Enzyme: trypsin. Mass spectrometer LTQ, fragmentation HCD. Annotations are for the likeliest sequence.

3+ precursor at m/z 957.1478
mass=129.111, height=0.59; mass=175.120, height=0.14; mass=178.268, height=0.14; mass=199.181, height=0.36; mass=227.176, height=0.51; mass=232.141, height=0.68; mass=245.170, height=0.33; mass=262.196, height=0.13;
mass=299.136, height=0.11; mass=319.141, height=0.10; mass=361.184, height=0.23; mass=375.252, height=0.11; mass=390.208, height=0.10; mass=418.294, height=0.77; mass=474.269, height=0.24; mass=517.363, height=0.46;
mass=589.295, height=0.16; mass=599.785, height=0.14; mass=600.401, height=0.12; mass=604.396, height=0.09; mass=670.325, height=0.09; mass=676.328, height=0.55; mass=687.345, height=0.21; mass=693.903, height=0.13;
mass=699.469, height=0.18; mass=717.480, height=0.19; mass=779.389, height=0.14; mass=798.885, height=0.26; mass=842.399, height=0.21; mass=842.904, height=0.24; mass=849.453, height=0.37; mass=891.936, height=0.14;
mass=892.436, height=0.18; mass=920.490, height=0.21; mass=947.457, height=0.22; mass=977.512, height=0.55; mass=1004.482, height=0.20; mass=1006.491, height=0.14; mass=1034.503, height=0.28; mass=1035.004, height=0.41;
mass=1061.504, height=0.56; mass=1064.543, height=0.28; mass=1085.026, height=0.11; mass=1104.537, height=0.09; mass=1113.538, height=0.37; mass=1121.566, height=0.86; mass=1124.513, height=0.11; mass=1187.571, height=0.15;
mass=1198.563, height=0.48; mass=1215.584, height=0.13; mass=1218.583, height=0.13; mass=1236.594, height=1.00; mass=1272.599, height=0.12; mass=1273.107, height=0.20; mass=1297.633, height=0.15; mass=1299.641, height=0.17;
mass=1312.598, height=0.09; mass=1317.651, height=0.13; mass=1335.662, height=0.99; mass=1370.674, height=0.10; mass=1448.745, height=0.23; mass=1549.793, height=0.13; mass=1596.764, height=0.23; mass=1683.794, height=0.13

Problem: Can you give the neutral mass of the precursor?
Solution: First m/z − 1.00728, then × 3: 2868.422 Da.

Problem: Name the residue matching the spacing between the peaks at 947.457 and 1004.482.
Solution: Taking the difference yields 57.025, in agreement with glycine (G), residue mass 57.021.

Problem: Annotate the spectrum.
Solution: 175.120 y1 | 232.141 y2 | 687.345 y7 | 947.457 y9 | 1004.482 y10 | 1061.504 y11 | 1198.563 y12 | 599.785 y12++ | 1297.633 y13 | 1596.764 y16 | 798.885 y16++ | 1683.794 y17 | 842.399 y17++ | 891.936 y18++ | 1034.503 y21++ | 1085.026 y22++ | 1113.538 y23++ | 1215.584 y25++ | 1272.599 y26++ | 227.176 b2 | 1104.537 y23-H2O++ | 199.181 a2 | 319.141 int(NGF) | 842.904 y17++ M+1 | 892.436 y18++ M+1 | 1035.004 y21++ M+1 | 1273.107 y26++ M+1

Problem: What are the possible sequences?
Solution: LLVNGFGTGVEVSPAMVHGGPYPATADGR (very strong)

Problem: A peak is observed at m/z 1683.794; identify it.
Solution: The peak at m/z 1683.794 is y17: the last 17 residues (SPAMVHGGPYPATADGR), charge 1+.

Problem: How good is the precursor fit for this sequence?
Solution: Expected m/z 957.1482; deviation -0.4 ppm.

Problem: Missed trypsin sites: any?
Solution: No.